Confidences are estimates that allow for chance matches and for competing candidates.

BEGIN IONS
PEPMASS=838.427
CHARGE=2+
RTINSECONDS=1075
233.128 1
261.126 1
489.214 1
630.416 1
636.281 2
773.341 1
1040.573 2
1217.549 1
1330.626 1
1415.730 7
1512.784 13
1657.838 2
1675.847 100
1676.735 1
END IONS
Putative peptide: YPPMFHSADVALVTK
Reliability: fairly confident
Mods: none; Molecular formula: C78H118N18O21S; Calculated monoisotopic mass: 1674.8440 Da; Share of listed intensity explained: 95%; Bonds covered: 6 of 14; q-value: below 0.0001; Protein match: Hydrogenase accessory protein HypB (Amuc_1398, B2UKU9); Protein's organism: Akkermansia muciniphila; Observed mass: 1674.839 Da
Assignments: 630.416 [y6], 1040.573 [y10], 1415.730 [y13], 1512.784 [y14], 489.214 [b4], 636.281 [b5], 773.341 [b6], 233.128 [a2], 1675.847 [parent]

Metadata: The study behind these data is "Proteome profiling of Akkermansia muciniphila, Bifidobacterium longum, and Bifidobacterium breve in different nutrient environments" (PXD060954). Material from Akkermansia muciniphila ATCC BAA-835 was analysed. The sample: strain: ATCC BAA-835; treatment: monoculture; medium: BHI base medium; material: cell pellet; time: 24 h. Digestion was done with trypsin. Note that the instrument was timsTOF Pro.